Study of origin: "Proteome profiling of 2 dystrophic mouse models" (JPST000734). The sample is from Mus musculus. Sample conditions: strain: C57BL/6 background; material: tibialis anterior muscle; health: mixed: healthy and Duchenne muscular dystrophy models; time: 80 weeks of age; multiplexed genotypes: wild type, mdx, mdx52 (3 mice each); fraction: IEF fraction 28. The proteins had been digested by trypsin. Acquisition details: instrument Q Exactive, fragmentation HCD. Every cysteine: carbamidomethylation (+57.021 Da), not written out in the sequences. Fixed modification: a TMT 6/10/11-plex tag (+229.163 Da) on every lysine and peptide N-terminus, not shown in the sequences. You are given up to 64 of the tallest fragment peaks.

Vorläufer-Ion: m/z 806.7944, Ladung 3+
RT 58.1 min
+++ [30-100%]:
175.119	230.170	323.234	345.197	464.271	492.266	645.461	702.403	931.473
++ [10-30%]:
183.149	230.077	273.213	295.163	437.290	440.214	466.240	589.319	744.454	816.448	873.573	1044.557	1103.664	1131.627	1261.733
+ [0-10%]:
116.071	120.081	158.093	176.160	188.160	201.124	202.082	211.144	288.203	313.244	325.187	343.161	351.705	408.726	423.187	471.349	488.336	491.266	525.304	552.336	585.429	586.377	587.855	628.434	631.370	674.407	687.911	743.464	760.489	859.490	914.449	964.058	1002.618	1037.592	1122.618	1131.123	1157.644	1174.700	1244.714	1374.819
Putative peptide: DFPLNDLLSATELDKIR
Probability correct: 99%
PTMs: only the fixed ones; Chemical formula: C103[13C]8H182N24[15N]2O33; Calculated monoisotopic mass: 2417.3572 Da; Species: Mus musculus; Precursor neutral mass: 2417.361 Da; Stretches of unproven order: none
Fragment annotation: y1 (175.119) | y2 (288.203) | y3 (645.461) | y3^2 (323.234) | y4 (760.489) | y5 (873.573) | y5^2 (437.290) | y6 (1002.618) | y7 (1103.664) | y7^2 (552.336) | y8 (1174.700) | y8^2 (587.855) | y9 (1261.733) | y9^2 (631.370) | y10 (1374.819) | y10^2 (687.911) | y11^2 (744.454) | y15^2 (964.058) | y16^2 (1037.592) | b1 (345.197) | b2 (492.266) | b3 (589.319) | b4 (702.403) | b5 (816.448) | b6 (931.473) | b7 (1044.557) | b8 (1157.644) | y1-17 (158.093) | y3-17 (628.434) | y4-17 (743.464) | y9-17 (1244.714) | b6-17 (914.449) | a2 (464.271) | a4 (674.407) | int PL-28 (183.149) | int LS (201.124) | int ND-28 (202.082) | int PL (211.144) | int ND (230.077) | int PLN (325.187) | int LND (343.161) | int PLND (440.214) | int KI (471.349) | int LDK (586.377) | imm. F (120.081) | whole tag (230.170)